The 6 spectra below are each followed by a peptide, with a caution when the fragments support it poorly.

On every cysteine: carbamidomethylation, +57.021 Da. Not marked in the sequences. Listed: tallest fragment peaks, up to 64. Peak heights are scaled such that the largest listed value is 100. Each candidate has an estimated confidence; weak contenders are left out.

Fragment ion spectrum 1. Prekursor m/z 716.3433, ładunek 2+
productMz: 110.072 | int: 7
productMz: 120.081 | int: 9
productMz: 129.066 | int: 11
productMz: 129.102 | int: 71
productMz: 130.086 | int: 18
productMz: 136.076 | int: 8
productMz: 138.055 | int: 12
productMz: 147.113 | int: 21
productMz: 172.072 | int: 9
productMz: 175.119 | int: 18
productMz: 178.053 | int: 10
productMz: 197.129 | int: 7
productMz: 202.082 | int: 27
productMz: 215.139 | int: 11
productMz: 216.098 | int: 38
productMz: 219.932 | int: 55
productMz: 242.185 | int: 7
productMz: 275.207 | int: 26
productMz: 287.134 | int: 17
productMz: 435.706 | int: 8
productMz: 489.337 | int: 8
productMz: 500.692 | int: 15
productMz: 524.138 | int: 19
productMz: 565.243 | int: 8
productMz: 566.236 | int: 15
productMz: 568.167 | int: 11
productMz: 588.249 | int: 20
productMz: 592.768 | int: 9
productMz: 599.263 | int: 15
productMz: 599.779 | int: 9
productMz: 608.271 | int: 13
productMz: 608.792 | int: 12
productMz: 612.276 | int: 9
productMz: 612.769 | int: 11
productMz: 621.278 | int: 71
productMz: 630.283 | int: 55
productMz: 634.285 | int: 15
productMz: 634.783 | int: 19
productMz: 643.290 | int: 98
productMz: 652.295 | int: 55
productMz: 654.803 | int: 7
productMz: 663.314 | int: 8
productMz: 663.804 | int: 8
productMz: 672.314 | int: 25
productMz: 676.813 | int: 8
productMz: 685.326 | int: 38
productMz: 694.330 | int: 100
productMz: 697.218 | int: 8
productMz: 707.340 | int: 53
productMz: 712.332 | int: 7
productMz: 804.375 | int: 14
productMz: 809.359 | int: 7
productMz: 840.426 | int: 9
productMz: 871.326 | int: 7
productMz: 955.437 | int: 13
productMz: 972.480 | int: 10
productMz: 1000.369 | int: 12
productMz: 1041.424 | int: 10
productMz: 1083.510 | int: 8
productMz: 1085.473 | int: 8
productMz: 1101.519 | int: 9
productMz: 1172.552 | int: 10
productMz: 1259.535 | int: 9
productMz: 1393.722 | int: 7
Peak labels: 147.113 is y1 +K, 275.207 is y2 +K, 489.337 is y4 +TI, 608.792 is y10++, 216.098 is b2 +TN, 287.134 is b3 +A, 568.167 is b5 +E[+37.9469]N, 643.290 is b11++, 129.102 is y1-H2O, 130.086 is y1-NH3, 634.285 is b11-H2O++, 634.783 is b11-NH3++, 707.340 is p-H2O++, 120.081 is imm F
Hits: {"TNAENEFVTIKK with a calcium ion in place of two protons (+37.947 Da) (unlocalised)": "90%"}
From protein: Keratin, type II cytoskeletal 1 (KRT1, P04264)

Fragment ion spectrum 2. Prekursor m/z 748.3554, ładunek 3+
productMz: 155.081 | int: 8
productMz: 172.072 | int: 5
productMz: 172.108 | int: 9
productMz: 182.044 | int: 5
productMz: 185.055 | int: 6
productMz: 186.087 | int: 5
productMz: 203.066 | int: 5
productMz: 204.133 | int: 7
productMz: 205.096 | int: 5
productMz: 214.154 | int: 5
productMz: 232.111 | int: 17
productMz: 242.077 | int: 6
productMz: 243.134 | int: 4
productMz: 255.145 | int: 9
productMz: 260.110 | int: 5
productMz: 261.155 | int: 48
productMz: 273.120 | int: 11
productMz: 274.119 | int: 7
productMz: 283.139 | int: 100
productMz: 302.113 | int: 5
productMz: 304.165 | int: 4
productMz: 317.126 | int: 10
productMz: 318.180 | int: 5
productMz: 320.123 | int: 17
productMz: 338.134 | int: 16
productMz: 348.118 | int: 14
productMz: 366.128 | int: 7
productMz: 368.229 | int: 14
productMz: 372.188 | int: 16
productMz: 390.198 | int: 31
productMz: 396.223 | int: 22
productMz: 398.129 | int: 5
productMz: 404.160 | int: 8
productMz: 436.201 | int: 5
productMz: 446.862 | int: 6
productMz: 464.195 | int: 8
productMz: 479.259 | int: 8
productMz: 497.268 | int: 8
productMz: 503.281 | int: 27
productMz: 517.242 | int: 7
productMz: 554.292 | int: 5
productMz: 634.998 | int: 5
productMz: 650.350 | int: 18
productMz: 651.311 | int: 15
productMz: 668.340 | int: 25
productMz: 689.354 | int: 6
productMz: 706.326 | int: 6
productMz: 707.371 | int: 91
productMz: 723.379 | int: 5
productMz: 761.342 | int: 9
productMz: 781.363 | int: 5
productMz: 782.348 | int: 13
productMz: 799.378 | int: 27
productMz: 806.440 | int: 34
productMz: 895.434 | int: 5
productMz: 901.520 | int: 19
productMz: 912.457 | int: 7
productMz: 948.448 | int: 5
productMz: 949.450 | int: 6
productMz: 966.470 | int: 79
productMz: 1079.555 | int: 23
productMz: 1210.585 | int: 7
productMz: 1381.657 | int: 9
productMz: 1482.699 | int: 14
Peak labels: 204.133 is y2 +GK, 261.155 is y3 +G, 390.198 is y4 +E, 503.281 is y5 +L, 650.350 is y6 +F, 707.371 is y7 +G, 806.440 is y8 +V, 966.470 is y9 +C, 1079.555 is y10 +I, 1210.585 is y11 +M, 1381.657 is y13 +GN, 1482.699 is y14 +T, 203.066 is b2 +[+27.9949]-SS, 366.128 is b3 +Y, 761.342 is b7, 372.188 is y4-H2O, 689.354 is y7-H2O, 949.450 is y9-NH3, 185.055 is b2-H2O, 348.118 is b3-H2O, 338.134 is a3, 155.081 is internal PG, 172.072 is internal GN, 186.087 is internal GQ, 205.096 is internal GF, 243.134 is internal LE, 273.120 is internal TGN, 274.119 is internal IC, 283.139 is internal PGQ, 304.165 is internal VGF, 317.126 is internal CVG, 318.180 is internal GFL, 396.223 is internal PGQI, 404.160 is internal TGNM, 464.195 is internal CVGF, 497.268 is internal PGQIT, 554.292 is internal PGQITG
Hits: {"[+27.9949]-SSYPGQITGNMICVGFLEGGK": "35%", "S[+27.9949]SYPGQITGNMICVGFLEGGK": "25%", "SS[+27.9949]YPGQITGNMICVGFLEGGK": "25%"}
Same sequence; the site is what is uncertain.
From protein: Trypsin (P00761)

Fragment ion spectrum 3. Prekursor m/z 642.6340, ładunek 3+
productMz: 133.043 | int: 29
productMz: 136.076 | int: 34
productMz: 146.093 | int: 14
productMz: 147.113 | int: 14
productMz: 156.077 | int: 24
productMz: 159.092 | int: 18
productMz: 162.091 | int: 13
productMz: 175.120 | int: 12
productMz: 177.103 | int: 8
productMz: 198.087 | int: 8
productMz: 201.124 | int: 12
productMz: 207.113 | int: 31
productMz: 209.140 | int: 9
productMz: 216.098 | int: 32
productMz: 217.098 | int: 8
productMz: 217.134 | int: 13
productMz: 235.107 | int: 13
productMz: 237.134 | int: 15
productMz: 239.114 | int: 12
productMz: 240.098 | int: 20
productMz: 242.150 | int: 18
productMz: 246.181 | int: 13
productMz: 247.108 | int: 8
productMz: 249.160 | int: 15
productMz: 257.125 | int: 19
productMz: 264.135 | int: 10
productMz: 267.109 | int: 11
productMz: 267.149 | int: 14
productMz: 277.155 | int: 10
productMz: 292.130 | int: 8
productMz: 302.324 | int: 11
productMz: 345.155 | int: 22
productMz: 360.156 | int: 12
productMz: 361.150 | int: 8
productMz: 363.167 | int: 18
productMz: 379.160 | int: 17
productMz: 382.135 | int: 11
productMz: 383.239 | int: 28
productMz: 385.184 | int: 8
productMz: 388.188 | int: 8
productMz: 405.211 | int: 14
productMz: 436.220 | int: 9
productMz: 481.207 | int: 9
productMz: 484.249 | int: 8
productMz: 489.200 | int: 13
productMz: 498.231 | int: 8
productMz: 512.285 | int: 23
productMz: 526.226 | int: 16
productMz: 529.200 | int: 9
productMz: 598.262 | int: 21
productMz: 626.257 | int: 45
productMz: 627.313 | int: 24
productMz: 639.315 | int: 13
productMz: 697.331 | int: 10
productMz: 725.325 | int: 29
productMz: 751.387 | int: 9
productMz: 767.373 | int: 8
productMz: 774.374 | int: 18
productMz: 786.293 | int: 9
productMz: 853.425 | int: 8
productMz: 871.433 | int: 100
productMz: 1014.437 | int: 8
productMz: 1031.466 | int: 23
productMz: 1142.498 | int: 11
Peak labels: 147.113 is y1 +K, 246.181 is y2 +V, 383.239 is y3 +H, 512.285 is y4 +E, 627.313 is y5 +D, 774.374 is y6 +F, 871.433 is y7 +P, 436.220 is y7++, 1031.466 is y8 +C, 235.107 is b2 +FS, 363.167 is b3 +Q, 526.226 is b4 +Y, 639.315 is b5 +L, 767.373 is b6 +Q, 853.425 is y7-H2O, 1014.437 is y8-NH3, 1142.498 is y9-NH3, 217.098 is b2-H2O, 345.155 is b3-H2O, 207.113 is a2, 498.231 is a4, 198.087 is internal SQ-H2O, 209.140 is internal HV-CO, 216.098 is internal SQ, 237.134 is internal HV, 239.114 is internal EH-CO, 242.150 is internal LQ, 249.160 is internal YL-CO, 257.125 is internal QQ, 264.135 is internal QY-CO, 267.109 is internal EH, 277.155 is internal YL, 292.130 is internal QY, 360.156 is internal PFD, 361.150 is internal SQY-H2O, 379.160 is internal SQY, 382.135 is internal DEH, 405.211 is internal QYL, 481.207 is internal DEHV, 489.200 is internal PFDE, 626.257 is internal PFDEH, 725.325 is internal PFDEHV, 133.043 is imm C(cam), 136.076 is imm Y
Hits: {"FSQYLQQCPFDEHVK": "99%"}
From protein: Albumin (ALB, P02769)

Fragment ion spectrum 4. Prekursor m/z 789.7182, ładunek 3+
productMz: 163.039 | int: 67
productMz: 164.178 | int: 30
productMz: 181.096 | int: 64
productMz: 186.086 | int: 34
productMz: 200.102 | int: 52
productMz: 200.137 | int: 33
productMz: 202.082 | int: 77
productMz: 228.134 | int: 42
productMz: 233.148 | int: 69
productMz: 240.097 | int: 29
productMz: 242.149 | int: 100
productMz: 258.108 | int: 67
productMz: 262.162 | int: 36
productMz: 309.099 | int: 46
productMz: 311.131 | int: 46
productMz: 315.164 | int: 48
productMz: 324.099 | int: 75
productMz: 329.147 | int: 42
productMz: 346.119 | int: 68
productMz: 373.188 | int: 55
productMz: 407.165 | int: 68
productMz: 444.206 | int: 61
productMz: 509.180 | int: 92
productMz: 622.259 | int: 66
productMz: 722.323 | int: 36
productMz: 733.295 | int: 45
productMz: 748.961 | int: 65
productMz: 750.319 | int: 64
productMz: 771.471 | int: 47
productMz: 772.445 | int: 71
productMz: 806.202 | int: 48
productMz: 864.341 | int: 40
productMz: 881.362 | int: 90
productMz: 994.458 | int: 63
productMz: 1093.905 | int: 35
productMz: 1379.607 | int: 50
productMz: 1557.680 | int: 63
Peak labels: 233.148 is y2 +IT, 324.099 is b2 +YC, 509.180 is b4 +GQ, 622.259 is b5 +L, 750.319 is b6 +Q, 881.362 is b7 +M, 994.458 is b8 +I, 1379.607 is b11 +QEQ, 733.295 is b6-NH3, 864.341 is b7-NH3, 722.323 is a6, 315.164 is internal ISN, 346.119 is internal CGQ, 373.188 is internal LQM, 444.206 is internal SNLE
Hits: {"YCGQLQMIQEQISNLEAQIT": "90%"}
From protein: Keratin, type I cytoskeletal 9 (KRT9, P35527)

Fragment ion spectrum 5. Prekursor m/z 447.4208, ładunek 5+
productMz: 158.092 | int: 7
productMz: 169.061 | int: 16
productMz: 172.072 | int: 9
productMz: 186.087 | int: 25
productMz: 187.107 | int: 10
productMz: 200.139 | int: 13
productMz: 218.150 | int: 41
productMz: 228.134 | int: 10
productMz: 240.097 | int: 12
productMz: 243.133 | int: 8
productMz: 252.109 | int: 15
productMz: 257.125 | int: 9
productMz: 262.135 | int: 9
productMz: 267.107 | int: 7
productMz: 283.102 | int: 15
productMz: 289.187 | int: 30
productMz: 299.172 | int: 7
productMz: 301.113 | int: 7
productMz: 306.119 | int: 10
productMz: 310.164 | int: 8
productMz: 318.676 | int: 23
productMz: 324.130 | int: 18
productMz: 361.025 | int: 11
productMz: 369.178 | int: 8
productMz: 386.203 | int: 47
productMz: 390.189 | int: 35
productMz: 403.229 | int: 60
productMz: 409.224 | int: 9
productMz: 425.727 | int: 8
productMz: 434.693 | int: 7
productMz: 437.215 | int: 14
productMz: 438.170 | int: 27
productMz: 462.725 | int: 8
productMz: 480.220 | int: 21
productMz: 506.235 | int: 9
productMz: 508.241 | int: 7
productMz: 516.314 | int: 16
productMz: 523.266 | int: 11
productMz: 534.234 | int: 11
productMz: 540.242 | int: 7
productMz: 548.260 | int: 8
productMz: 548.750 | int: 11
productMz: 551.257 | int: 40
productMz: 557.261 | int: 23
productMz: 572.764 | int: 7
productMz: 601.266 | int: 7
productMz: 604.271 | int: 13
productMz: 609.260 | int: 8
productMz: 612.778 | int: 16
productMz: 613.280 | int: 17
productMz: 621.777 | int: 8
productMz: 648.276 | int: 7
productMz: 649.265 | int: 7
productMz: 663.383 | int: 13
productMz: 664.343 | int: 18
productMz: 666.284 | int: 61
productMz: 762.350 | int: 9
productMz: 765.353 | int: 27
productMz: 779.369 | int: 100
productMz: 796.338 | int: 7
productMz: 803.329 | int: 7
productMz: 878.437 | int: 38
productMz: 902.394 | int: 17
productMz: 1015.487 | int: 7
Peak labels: 218.150 is y2 +AK, 289.187 is y3 +A, 403.229 is y4 +N, 516.314 is y5 +I, 663.383 is y6 +F, 437.215 is b4, 551.257 is b5 +N, 664.343 is b6 +I, 779.369 is b7 +D, 390.189 is b7++, 878.437 is b8 +V, 200.139 is y2-H2O, 386.203 is y4-NH3, 548.260 is y10-H2O++, 548.750 is y10-NH3++, 613.280 is y11-NH3++, 534.234 is b5-NH3, 523.266 is a5, 158.092 is internal NA-CO, 172.072 is internal GN, 186.087 is internal NA, 228.134 is internal NI, 243.133 is internal LE, 252.109 is internal HN, 257.125 is internal NAA, 267.107 is internal EH, 283.102 is internal EGN-H2O, 299.172 is internal INA, 301.113 is internal EGN, 306.119 is internal GEH-H2O, 324.130 is internal GEH, 438.170 is internal GEHN, 480.220 is internal HNID, 540.242 is internal E[+21.9819]QFI
Hits: {"LGEHNIDVLEGNEQFINAAK + a sodium ion in place of a proton (+21.982 Da) (site open)": "90%"}
From protein: Trypsin (P00761)

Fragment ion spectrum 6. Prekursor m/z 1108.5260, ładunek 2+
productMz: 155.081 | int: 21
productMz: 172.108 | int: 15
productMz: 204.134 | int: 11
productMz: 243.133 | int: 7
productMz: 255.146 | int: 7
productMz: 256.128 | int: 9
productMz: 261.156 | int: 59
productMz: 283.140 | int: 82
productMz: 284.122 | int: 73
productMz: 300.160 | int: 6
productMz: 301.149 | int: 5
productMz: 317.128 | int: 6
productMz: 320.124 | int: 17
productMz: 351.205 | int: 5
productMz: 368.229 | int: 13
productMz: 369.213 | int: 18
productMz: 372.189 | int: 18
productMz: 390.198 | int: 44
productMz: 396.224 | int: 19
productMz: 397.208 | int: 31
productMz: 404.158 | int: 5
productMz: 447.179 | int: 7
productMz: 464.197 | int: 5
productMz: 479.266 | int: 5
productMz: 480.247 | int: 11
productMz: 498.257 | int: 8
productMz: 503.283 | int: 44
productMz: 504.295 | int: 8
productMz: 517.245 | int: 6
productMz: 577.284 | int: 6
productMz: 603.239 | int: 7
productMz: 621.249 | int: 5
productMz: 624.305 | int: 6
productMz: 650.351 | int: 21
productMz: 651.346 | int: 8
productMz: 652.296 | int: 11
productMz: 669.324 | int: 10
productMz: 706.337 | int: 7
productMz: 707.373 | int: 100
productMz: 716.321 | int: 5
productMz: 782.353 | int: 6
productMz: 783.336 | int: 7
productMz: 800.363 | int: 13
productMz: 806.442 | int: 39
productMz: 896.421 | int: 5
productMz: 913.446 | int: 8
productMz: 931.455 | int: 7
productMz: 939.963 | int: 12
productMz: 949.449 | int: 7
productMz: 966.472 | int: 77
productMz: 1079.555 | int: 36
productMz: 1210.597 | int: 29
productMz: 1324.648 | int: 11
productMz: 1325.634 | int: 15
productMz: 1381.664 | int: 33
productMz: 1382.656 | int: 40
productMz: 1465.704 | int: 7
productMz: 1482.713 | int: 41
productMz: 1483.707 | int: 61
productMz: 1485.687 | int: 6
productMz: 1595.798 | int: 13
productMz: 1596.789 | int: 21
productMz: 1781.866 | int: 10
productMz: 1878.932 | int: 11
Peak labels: 204.134 is y2 +GK, 261.156 is y3 +G, 390.198 is y4 +E, 503.283 is y5 +L, 650.351 is y6 +F, 707.373 is y7 +G, 806.442 is y8 +V, 966.472 is y9 +C, 1079.555 is y10 +I, 1210.597 is y11 +M, 1324.648 is y12 +N, 1381.664 is y13 +G, 1482.713 is y14 +T, 1595.798 is y15 +I, 1781.866 is y17 +GQ[+0.9840], 1878.932 is y18 +P, 939.963 is y18++, 621.249 is b6, 372.189 is y4-H2O, 949.449 is y9-NH3, 931.455 is y18-NH3++, 320.124 is b3-H2O, 603.239 is b6-H2O, 716.321 is b7-H2O, 155.081 is internal PG, 243.133 is internal Q[+0.9840]I, 284.122 is internal PGQ[+0.9840], 317.128 is internal CVG, 397.208 is internal PGQ[+0.9840]I, 404.158 is internal TGNM, 464.197 is internal CVGF, 498.257 is internal PGQ[+0.9840]IT, 1382.656 is y13 isotope, 1483.707 is y14 isotope, 1596.789 is y15 isotope
Hits: {"SSYPGQ[+0.9840]ITGNMICVGFLEGGK": "95%"}
From protein: Trypsin (P00761)

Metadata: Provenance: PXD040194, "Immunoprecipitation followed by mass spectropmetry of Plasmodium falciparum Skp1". Sample source (organism): Plasmodium falciparum 3D7. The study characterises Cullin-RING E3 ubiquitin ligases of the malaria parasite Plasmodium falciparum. Enzyme used for proteolysis: trypsin. Fragmentation by HCD; spectra measured on Q Exactive HF.